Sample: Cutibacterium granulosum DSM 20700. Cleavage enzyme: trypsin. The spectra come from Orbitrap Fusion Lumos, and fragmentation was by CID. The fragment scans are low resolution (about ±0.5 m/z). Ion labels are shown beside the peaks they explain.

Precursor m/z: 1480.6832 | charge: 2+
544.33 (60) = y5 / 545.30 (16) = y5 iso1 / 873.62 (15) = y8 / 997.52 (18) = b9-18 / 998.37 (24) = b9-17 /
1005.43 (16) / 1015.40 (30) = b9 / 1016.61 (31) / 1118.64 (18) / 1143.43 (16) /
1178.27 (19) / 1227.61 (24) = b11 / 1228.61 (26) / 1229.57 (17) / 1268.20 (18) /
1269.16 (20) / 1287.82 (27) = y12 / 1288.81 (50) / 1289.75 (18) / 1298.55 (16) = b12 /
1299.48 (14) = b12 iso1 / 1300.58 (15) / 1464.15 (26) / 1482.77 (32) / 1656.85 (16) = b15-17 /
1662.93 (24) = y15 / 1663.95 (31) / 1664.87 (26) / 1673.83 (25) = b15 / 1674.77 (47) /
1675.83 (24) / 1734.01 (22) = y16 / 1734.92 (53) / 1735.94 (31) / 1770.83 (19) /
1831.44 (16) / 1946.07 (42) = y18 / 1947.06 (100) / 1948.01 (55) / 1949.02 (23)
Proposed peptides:
1. (-17.03)-QTVDYNSSHPDAPYDAVLMITDGNPTR 60%